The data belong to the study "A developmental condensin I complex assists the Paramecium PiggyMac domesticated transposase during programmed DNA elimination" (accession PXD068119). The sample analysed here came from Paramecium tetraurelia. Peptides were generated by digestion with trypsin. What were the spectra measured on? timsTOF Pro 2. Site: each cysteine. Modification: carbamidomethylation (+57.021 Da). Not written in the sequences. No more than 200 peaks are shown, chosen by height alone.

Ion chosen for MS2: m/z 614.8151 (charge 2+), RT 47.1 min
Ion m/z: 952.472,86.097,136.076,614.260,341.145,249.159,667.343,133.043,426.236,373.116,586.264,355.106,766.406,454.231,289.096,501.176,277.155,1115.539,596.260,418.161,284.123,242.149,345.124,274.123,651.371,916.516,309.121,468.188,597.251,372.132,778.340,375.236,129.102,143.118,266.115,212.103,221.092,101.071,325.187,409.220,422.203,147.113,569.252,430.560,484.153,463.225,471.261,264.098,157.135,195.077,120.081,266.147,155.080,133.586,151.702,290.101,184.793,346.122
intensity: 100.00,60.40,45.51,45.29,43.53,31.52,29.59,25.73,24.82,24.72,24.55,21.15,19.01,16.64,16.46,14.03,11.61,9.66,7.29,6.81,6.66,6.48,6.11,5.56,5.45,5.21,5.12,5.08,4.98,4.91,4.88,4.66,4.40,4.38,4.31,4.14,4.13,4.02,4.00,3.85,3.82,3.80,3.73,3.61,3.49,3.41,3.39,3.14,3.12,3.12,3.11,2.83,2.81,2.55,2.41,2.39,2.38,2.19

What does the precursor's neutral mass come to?
Applying (m/z − 1.00728) × 2 yields 1227.616 Da.

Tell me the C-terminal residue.
The residue is arginine (R).

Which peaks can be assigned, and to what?
86.10 imm. L/I | 136.08 imm. Y | 221.09 int. YG | 249.16 a2 | 277.16 b2 | 375.24 y3 | 463.23 b4 | 667.34 y5 | 766.41 y6 | 952.47 y8 | 1115.54 y9

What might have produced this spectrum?
LYGEVYEISR, 0.95

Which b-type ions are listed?
b2 and b4.